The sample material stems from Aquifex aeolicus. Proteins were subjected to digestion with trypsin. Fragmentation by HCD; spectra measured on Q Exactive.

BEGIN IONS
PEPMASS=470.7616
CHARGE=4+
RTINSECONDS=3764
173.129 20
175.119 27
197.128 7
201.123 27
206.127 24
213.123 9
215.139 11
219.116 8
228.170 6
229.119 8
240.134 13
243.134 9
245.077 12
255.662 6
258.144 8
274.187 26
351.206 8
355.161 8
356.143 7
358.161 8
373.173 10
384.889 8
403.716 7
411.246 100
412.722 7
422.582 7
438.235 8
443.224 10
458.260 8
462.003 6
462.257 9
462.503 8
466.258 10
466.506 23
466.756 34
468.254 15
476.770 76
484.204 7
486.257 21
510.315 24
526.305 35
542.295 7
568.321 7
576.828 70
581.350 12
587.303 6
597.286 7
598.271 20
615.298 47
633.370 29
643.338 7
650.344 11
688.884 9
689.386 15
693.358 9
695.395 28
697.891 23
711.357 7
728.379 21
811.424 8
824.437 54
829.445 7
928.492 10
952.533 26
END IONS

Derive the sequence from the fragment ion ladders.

For precursor m/z 470.7616 and charge 4+: neutral mass 1879.017 Da.

Reading the y ions from the C-terminus, with water plus a proton (19.018) as the start:
y1 175.119: +156.101 = R
y2 274.187: +99.068 = V
y3 411.246: +137.059 = H
y4 510.315: +99.069 = V
y5 581.350: +71.035 = A
y6 695.395: +114.045 = N
y7 824.437: +129.042 = E
y8 952.533: +128.096 = K
MH+ minus the last y ion: 927.49 = a gap that this step does not resolve

Reading the b ions from the N-terminus, with a proton (1.007) as the start:
b2 258.144: +257.137 = possibly E + K, or R + T (order not shown)
b3 373.173: +115.029 = D
b4 486.257: +113.084 = L/I
b5 615.298: +129.041 = E
b6 728.379: +113.081 = L/I
b8 928.492: +200.113 = possibly L/I + S, or T + V (order not shown)

Result: <gap 257.137>DLEL<gap 200.113>KENAVHVR, incomplete where a mass is shown. Leu and Ile weigh the same, so both are written L.

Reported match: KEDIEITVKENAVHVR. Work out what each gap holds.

257.137: KE, 257.138 by calculation
200.113: TV, 200.116 by calculation
The whole peptide comes to 1879.016 Da, against 1879.017 measured.

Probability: 0.99
Identified fragments: {"173.129": "TV-CO internal", "175.119": "y1", "197.128": "IT-H2O internal", "201.123": "TV internal", "206.127": "y3++", "215.139": "IT internal", "228.170": "VK internal", "229.119": "DI internal", "240.134": "b2-H2O", "243.134": "IE internal", "245.077": "ED internal", "255.662": "y4++", "258.144": "b2", "274.187": "y2", "351.206": "y9+++", "355.161": "b3-H2O", "356.143": "b3-NH3", "358.161": "EDI internal", "373.173": "b3", "384.889": "y10+++", "403.716": "y7-H2O++", "411.246": "y3", "412.722": "y7++", "422.582": "y11+++", "443.224": "KENA internal", "458.260": "a4", "466.258": "precursor-H2O++++", "466.506": "precursor-NH3++++", "466.756": "precursor-NH3++++ isotope", "476.770": "y8++", "486.257": "b4", "510.315": "y4", "526.305": "y9++", "576.828": "y10++", "581.350": "y5", "587.303": "a5", "597.286": "b5-H2O", "598.271": "b5-NH3", "615.298": "b5", "633.370": "y11++", "650.344": "b11++", "688.884": "y12-H2O++", "689.386": "y12-H2O++ isotope", "695.395": "y6", "697.891": "y12++", "711.357": "b6-NH3", "728.379": "b6", "811.424": "b7-H2O", "824.437": "y7", "928.492": "b8", "952.533": "y8"}